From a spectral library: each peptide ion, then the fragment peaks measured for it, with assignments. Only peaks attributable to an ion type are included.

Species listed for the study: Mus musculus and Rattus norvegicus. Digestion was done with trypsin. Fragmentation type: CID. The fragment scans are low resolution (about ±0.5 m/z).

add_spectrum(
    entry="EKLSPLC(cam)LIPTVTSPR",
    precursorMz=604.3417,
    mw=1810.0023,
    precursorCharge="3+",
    m_z=[757.4,527.8,379.3,758.4,471.3,941.5,1054.6,462.2,518.8,739.3,460.2,559.3,660.4,1055.5,942.4,923.6,828.4,458.2,676.6,359.2,371.2],
    intensity=[1.000,0.463,0.350,0.286,0.187,0.171,0.146,0.137,0.119,0.113,0.081,0.074,0.061,0.061,0.056,0.046,0.042,0.038,0.034,0.031,0.031],
    ion=["y7","b9^2","y7^2","y7+i","b8^2","b8","b9","b8-H2O^2","b9-H2O^2","y7-H2O","y4","y5","y6","b9+i","b8+i","b8-H2O","b7","b4","b12^2","y3","b3"]
)
Estimated confidence: high

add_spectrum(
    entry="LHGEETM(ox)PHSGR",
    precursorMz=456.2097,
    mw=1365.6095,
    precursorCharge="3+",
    m_z=[558.8,418.6,553.3,251.1,549.8,277.1,319.2,401.3,234.1,554.3,627.4,223.2,308.0,465.7,530.2],
    intensity=[1.000,0.771,0.461,0.313,0.192,0.133,0.113,0.106,0.094,0.063,0.058,0.047,0.041,0.041,0.038],
    ion=["y10^2","y11^3","y5","b2","y10-H2O^2","y5^2","y3","y7^2","y6^3 or b2-NH3","y5+i","y11^2","a2","b3","y8^2","y9^2"]
)
Estimated confidence: high